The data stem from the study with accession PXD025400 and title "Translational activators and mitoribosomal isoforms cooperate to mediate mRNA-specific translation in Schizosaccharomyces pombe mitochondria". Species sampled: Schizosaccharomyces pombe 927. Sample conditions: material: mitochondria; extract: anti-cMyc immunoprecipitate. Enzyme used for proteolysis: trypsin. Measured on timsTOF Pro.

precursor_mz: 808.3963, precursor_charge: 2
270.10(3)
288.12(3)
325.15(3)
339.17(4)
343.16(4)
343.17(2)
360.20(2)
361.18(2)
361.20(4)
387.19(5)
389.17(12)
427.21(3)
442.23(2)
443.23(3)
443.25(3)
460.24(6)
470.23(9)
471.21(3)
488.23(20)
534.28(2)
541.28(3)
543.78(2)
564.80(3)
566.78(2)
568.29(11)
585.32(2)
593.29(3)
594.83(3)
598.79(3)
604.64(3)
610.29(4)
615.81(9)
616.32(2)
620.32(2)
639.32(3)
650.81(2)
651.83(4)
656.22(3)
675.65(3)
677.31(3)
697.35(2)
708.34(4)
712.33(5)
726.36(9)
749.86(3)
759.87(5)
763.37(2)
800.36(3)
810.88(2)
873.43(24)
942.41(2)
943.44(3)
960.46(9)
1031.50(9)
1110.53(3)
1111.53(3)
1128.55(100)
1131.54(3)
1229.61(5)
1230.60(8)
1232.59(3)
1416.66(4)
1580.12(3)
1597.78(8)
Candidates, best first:
* VTDATPASFSAHAANR (confidence 0.99)
Theoretical neutral mass: 1614.7750 Da
Error: +1.9 ppm
Share of listed intensity explained: 68%
Backbone bonds with an ion: 11 of 15
Residues the ladder does not order: V1-T2, H12-A13, A14-R16
Peaks accounted for:
* 360.20 = y3
* 568.29 = y5
* 639.32 = y6
* 726.36 = y7
* 873.43 = y8
* 960.46 = y9
* 1031.50 = y10
* 1128.55 = y11
* 1229.61 = y12
* 650.81 = y13 2+
* 708.34 = y14 2+
* 387.19 = b4
* 488.23 = b5
* 343.17 = y3-NH3
* 943.44 = y9-NH3
* 1110.53 = y11-H2O
* 1111.53 = y11-NH3
* 749.86 = y15-H2O 2+
* 470.23 = b5-H2O
* 712.33 = b15-H2O 2+
* 460.24 = a5
* 288.12 = int TDA
* 389.17 = int TDAT
* 1230.60 = y12 iso1